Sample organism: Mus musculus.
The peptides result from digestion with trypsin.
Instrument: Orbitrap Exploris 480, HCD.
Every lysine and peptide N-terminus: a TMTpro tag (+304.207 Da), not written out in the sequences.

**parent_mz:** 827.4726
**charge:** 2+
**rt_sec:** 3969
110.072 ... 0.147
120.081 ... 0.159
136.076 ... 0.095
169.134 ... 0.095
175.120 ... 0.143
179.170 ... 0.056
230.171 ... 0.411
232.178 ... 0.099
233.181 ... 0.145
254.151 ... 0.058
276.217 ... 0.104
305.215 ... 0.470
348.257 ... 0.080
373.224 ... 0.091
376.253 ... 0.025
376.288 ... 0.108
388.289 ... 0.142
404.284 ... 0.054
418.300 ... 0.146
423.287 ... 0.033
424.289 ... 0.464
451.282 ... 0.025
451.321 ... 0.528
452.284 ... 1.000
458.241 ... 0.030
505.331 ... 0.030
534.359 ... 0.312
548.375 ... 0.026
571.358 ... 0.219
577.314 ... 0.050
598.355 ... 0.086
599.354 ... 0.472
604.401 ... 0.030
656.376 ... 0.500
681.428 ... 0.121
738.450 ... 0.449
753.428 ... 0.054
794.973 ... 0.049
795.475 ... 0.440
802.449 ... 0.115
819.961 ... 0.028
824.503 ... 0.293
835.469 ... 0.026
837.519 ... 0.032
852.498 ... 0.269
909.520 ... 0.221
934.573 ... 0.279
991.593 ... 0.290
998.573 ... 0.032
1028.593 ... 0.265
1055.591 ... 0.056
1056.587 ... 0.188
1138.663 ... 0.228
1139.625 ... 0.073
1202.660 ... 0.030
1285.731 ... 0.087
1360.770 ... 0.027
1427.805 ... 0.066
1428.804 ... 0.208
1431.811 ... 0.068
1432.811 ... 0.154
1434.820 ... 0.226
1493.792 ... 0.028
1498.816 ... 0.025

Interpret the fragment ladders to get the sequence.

The neutral mass calculated from the precursor m/z 827.4726 and charge 2+ is 1652.931 Da.

y series, reading in from the C-terminus, initial value water plus a proton (19.018):
y1 451.321: +432.303 = K(+304.21)
y2 598.355: +147.034 = M(+15.99)
y4 802.449: +204.094 = a mass that would fit F + G
y6 998.573: +196.124 = a mass that would fit P + V
y7 1055.591: +57.018 = G
y8 1202.660: +147.069 = F
Remaining mass between the last y ion and MH+: 451.28 = F with the terminal +304.21

b-ion series, N-terminus onward, starting at 1.007 (a proton):
b1 452.284: +451.277 = F with the terminal +304.21
b2 599.354: +147.070 = F
b3 656.376: +57.022 = G
b4 753.428: +97.052 = P
b5 852.498: +99.070 = V
b6 909.520: +57.022 = G
b7 1056.587: +147.067 = F
Spacing between the final b ion and MH+ minus water: 579.34 = a mass that would fit K(+304.21) + M(+15.99)

The peptide assignment is FFGPVGFM[+15.9949]K, for which the calculated mass is 1652.925 Da.

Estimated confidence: 99%
What each peak is: b1 at 452.284 | y1 at 451.321 | b3 at 656.376 | b2 at 599.354 | intact tag at 305.215 | a1 at 424.289 | y4-CH4SO at 738.450 | prec-CH4SO^2 at 795.475 | y2-CH4SO at 534.359 | a5 at 824.503 | y7-CH4SO at 991.593 | y6-CH4SO at 934.573 | b5 at 852.498 | a7 at 1028.593 | y8-CH4SO at 1138.663 | b6 at 909.520 | a2 at 571.358 | b7 at 1056.587 | imm(F) at 120.081 | y3-CH4SO at 681.428 | y4 at 802.449 | y2 at 598.355 | b8-CH4SO at 1139.625 | GPV internal at 254.151 | y7 at 1055.591 | b4 at 753.428 | y6 at 998.573 | y5-CH4SO at 837.519 | y8 at 1202.660